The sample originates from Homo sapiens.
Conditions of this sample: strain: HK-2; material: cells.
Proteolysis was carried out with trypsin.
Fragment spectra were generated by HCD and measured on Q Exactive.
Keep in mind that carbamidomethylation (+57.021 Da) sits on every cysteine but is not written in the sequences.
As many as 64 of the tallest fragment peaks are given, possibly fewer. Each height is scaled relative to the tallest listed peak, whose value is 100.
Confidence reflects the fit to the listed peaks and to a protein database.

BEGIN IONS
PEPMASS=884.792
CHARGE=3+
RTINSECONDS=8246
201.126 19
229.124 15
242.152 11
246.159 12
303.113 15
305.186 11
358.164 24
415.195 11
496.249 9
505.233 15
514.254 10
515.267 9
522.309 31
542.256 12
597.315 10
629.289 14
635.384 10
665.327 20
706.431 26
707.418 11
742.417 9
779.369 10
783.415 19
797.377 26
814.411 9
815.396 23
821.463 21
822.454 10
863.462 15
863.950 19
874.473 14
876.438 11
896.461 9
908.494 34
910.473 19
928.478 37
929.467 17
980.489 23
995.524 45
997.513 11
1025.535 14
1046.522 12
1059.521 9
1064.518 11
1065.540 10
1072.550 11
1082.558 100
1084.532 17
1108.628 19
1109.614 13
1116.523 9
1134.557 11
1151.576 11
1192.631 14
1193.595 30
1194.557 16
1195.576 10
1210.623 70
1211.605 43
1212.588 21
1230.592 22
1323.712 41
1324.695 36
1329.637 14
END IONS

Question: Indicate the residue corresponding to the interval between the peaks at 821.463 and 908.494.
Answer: The spacing comes out at 87.031. That corresponds to serine (S), residue mass 87.032.

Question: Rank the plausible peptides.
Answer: SPETVDSVIMGNVLQSSSDAIYLAR
Confidence: confident

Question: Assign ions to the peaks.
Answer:
ion	m/z
y10	1082.56
y11	1210.62
y9	995.52
y12	1323.71
b9	928.48
y8	908.49
y4	522.31
y11-17	1193.60
b8-18	797.38
y6	706.43
b8	815.40
b12	1230.59
b12-18	1212.59
y7	821.46
y17-18^2	910.47
int TV	201.13
int MGN	303.11
b13	1329.64
b6	629.29
y11-18	1192.63
int PETVD	542.26
y2	246.16
b4	415.20
int LQ	242.15
y10-17	1065.54
y5	635.38
b5	514.25
b10	1059.52
b5-18	496.25
b11	1116.52